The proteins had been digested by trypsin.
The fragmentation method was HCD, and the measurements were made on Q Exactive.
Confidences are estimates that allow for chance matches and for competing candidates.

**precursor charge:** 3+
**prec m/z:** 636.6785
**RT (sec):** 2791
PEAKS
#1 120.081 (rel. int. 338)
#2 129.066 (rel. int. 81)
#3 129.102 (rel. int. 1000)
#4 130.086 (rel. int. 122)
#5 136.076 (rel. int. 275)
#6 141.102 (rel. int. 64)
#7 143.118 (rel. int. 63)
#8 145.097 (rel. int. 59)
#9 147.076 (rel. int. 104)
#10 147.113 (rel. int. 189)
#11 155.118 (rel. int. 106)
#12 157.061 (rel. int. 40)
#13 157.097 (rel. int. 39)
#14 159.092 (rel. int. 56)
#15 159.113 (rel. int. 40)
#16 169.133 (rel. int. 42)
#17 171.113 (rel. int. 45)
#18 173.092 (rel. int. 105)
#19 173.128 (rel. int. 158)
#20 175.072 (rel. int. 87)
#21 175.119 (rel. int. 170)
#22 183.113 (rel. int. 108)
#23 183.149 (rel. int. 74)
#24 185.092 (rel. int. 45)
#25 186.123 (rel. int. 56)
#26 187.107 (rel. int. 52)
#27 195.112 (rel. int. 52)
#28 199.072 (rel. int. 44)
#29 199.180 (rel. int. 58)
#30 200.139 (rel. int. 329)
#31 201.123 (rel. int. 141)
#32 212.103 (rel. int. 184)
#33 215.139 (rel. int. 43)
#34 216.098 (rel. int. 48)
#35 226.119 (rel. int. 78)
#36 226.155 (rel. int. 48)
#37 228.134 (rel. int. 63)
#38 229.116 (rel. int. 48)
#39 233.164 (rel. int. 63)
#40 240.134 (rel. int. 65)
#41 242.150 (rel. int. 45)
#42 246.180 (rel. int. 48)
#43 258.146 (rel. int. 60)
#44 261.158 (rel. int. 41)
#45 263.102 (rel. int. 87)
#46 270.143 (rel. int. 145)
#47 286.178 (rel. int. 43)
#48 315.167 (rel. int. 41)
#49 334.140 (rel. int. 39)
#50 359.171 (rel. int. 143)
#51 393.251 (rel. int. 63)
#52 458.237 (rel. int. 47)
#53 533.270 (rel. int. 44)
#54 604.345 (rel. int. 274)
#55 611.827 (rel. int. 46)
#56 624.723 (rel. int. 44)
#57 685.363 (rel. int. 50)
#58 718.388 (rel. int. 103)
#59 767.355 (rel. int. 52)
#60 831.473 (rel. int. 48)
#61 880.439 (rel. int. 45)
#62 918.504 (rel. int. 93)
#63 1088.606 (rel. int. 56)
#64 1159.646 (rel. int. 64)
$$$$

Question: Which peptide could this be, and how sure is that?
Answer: SSIFDAKAGISLNPNFVK
Confidence: confident

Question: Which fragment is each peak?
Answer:
imm. F 120.081
y1-H2O 129.102
y1-NH3 130.086
a2 147.076
y1 147.113
b2-H2O 157.061
b2 175.072
int GIS-H2O 240.134
int AGI 242.150
y2 246.180
int GIS 258.146
b3-H2O 270.143
int DAK 315.167
int FDA 334.140
int PNF 359.171
y3 393.251
int PNFV 458.237
y5 604.345
y6 718.388
y7 831.473
y8 918.504
y10 1088.606
y11 1159.646

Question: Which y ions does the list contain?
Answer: y1, y2, y3, y5, y6, y7, y8, y10 and y11.

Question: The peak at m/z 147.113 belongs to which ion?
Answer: The ion y1 accounts for m/z 147.113: the last residue (K), charge 1+.